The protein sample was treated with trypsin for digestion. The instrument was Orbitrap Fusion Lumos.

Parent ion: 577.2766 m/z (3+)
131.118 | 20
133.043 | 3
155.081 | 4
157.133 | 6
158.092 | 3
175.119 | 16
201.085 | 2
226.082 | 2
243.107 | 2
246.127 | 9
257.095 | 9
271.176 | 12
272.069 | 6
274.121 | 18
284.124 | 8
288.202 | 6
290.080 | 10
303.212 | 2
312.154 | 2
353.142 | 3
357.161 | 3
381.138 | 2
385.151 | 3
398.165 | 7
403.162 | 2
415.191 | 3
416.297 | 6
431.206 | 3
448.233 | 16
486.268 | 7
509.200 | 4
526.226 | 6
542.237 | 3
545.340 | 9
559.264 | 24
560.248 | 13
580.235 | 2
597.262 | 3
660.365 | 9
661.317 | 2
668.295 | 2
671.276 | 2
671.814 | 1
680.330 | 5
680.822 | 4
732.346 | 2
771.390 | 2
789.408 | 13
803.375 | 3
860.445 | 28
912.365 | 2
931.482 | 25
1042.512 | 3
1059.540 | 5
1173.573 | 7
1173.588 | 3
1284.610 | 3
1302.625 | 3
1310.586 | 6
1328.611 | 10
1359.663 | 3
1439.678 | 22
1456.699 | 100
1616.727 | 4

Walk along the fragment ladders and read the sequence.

For precursor m/z 577.2766 and charge 3+: neutral mass 1728.808 Da.

y-ion series, C-terminus onward, starting at 19.018 (water plus a proton):
y2 303.212: +284.194 = a gap that fits K + R (order open)
y3 416.297: +113.085 = L/I
y4 545.340: +129.043 = E
y5 660.365: +115.025 = D
y6 789.408: +129.043 = E
y7 860.445: +71.037 = A
y8 931.482: +71.037 = A
y9 1059.540: +128.058 = Q
y10 1173.588: +114.048 = N
y11 1302.625: +129.037 = E
y13 1456.699: +154.074 = a gap that fits G + P (order open)
y14 1616.727: +160.028 = C(+57.02)
From the final y ion to the full peptide (MH+): 113.09 = L/I

The b series is read from the N-terminus and starts from a proton (1.007):
b2 274.121: +273.114 = a gap that fits C(+57.02) + L/I, or S + W (order open)
b ion 671.276: +397.155 = unidentified residues

Result: LC[Carbamidomethyl]<gap 154.074>ENQAAEDEL<gap 284.194>, incomplete where a mass is shown. L = Leu or Ile.

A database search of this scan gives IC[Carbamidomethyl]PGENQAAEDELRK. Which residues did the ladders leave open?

- PG: calculated 154.074, observed 154.074
- RK: calculated 284.196, observed 284.194
Whole peptide: calculated 1728.810 Da, measured 1728.808.

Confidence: 99%
Identified fragments:
imm C(cam) 133.04
internal PG 155.08
internal AE 201.09
internal NQ 243.11
a2 246.13
b2 274.12
internal PGE 284.12
y2 303.21
internal PGEN 398.17
y3 416.30
internal PGENQ 526.23
y4 545.34
internal PGENQA 597.26
y5 660.37
b6 671.28
y12-NH3 2+ 671.81
y12 2+ 680.33
y6-H2O 771.39
y6 789.41
y7 860.45
y8 931.48
y9-NH3 1042.51
y9 1059.54
y10 1173.59
y11-H2O 1284.61
y11 1302.63
y13-NH3 1439.68
y13 1456.70
y14 1616.73